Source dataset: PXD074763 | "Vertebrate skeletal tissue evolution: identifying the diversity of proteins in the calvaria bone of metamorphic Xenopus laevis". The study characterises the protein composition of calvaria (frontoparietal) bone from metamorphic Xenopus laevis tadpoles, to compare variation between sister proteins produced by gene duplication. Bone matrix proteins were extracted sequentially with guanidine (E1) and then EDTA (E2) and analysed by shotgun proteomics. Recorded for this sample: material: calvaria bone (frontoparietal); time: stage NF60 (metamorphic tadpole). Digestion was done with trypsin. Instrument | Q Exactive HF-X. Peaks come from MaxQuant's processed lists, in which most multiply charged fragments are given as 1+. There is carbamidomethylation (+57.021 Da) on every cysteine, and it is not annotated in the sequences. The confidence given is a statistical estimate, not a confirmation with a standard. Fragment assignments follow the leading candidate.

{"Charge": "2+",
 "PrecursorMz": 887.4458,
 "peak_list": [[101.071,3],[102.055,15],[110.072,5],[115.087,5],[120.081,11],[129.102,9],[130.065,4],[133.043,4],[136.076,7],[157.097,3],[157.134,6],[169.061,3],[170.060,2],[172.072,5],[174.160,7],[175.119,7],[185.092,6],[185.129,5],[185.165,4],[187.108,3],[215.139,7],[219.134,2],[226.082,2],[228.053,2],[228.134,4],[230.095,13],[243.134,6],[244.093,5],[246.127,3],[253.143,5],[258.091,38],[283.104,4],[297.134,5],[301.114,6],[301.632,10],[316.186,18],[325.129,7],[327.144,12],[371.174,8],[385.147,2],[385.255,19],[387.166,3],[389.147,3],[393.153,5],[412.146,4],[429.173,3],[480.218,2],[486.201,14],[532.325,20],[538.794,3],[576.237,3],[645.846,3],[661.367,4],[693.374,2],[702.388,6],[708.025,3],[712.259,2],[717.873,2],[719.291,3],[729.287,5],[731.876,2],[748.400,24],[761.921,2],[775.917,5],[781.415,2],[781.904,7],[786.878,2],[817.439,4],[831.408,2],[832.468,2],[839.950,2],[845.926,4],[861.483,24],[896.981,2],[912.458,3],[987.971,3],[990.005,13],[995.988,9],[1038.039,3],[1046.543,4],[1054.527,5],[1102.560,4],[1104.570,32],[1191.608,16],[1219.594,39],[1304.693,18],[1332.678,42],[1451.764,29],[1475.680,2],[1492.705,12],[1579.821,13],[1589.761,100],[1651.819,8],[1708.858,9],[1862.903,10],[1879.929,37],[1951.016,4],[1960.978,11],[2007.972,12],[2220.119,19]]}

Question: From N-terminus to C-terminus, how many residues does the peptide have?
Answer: Residues: 15.

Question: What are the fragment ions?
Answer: 175.119 is y1 +R, 385.255 is y3 +PL, 532.325 is y4 +F, 661.367 is y5 +E, 748.400 is y6 +S, 861.483 is y7 +L, 1104.570 is y9 +NE, 1219.594 is y10 +D, 1332.678 is y11 +L, 1492.705 is y12 +C, 1589.761 is y13 +P, 185.129 is b2 +IA, 1475.680 is y12-NH3, 786.878 is y13-NH3^2, 157.134 is a2, 371.174 is int(PCL), 389.147 is int(CLD), 486.201 is int(PCLD), 729.287 is int(PCLDNE), 102.055 is Imm-E, 120.081 is Imm-F, 133.043 is Imm-C(cam)

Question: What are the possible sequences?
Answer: IAPCLDNELSEFPLR
Certainty: very high

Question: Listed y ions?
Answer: y1, y3, y4, y5, y6, y7, y9, y10, y11, y12 and y13.